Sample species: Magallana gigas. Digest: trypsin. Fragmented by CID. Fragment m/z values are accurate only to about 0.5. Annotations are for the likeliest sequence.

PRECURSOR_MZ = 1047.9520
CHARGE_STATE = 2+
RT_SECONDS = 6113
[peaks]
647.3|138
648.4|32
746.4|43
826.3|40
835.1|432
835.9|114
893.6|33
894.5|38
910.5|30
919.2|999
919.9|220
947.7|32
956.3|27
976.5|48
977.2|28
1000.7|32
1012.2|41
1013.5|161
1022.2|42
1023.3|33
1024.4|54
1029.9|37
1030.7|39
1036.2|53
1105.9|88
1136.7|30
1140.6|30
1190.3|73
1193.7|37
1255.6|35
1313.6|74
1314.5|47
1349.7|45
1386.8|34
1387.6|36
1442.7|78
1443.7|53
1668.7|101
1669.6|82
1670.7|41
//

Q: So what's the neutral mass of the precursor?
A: First m/z − 1.00728, then × 2: 2093.889 Da.

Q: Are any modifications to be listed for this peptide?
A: Yes. Modification list: propionamide on C8.

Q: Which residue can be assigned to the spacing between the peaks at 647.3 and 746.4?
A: The observed gap, 99.1, agrees with the residue mass of valine (V), 99.1.

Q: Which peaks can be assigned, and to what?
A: y6 at 647.3; y6 isotope at 648.4; y7 at 746.4; y14^2+ at 835.1; y8 at 893.6; y16^2+ at 919.2; b8 at 956.3; y9 at 1024.4; y11 at 1313.6; y11 isotope at 1314.5; y12 at 1442.7; y12 isotope at 1443.7; y14 at 1668.7; y14 isotope at 1669.6

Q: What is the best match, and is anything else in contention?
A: EEPAPEEC(+71.04)DMFVSINGEK (90%)